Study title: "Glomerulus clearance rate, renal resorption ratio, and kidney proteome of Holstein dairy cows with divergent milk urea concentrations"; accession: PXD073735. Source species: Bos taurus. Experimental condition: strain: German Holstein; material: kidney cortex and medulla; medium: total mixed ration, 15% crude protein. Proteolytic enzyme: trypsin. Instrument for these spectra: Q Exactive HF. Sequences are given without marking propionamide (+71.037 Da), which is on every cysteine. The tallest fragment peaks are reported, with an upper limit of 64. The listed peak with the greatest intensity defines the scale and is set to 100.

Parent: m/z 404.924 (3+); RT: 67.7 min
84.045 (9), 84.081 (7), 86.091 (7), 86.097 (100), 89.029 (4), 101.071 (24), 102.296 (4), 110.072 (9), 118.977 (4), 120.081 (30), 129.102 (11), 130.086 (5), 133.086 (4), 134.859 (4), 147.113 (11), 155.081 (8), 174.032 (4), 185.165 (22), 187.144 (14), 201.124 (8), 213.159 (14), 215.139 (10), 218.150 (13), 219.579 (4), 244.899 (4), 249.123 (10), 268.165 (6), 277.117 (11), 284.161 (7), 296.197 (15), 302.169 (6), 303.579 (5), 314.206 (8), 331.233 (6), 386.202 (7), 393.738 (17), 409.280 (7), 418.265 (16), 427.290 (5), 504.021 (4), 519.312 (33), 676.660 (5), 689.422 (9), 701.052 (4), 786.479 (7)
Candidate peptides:
1. LVTLPGITSLAK 0.99
Modifications: none
Elemental formula: C56H101N13O16
Calculated monoisotopic mass: 1211.7489 Da
Matched intensity: 69%
Backbone bonds with an ion: 9 of 11
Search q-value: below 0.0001
From protein: L-serine deaminase (SDSL, A5PKH5)
Location: 216-227
Organism: Bos taurus
Order not shown by the fragments: L1-V2, G6-I7
Annotated peaks:
  86.097 Imm-L/I
  519.312 y5
  185.165 a2
  393.738 y8++
  418.265 y4
  296.197 b3-H2O
  213.159 b2
  187.144 TL-CO internal
  218.150 y2
  147.113 y1
  129.102 y1-H2O
  215.139 TL internal
  689.422 y7
  155.081 PG internal
  314.206 b3
  201.124 y2-NH3
  409.280 b4-H2O
  284.161 ITS-H2O internal
  84.081 Imm-K-NH3
  302.169 ITS internal
  331.233 y3
  268.165 LPG internal
  427.290 b4
  130.086 y1-NH3